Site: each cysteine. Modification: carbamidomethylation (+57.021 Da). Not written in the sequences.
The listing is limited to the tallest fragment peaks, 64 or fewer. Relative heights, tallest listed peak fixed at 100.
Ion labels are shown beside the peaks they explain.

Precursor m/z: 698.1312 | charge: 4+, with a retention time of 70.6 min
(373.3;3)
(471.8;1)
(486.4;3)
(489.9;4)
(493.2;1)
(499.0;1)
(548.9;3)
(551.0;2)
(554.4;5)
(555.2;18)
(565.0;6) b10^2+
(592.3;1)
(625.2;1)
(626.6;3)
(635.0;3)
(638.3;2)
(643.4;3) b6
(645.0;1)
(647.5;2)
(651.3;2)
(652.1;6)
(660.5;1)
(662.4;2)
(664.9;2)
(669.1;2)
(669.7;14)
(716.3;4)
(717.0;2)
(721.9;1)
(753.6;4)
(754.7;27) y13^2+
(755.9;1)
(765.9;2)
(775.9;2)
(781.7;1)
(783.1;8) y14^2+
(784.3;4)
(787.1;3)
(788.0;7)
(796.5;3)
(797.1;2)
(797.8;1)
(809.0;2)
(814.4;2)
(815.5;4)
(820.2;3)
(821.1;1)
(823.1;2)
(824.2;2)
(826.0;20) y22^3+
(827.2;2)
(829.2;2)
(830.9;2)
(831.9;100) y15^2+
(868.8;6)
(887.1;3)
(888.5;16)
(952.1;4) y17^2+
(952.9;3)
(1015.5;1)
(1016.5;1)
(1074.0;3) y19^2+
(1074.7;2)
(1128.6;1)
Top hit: DAKSLQPFKLPGGTIEENRSRHPLV
Estimated confidence: secure
Modifications: none | Precursor error: -1.0 ppm | Matched intensity: 49% | Organism: Schizosaccharomyces pombe | Observed mass: 2788.496 Da | Residues whose order the peaks leave open: D1-K3, S4-Q6, P7-F8, K9-L10, G13-V25

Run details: Origin (species): Schizosaccharomyces pombe OY26. Recorded for this sample: strain: oy26; material: whole cell lysate; extract: in-gel digest with AspN. The digesting enzyme was Asp-N. The peptide ions were fragmented by CID; the mass spectrometer was LTQ Orbitrap Elite. Fragments were measured at unit resolution, so match them within 0.5 m/z.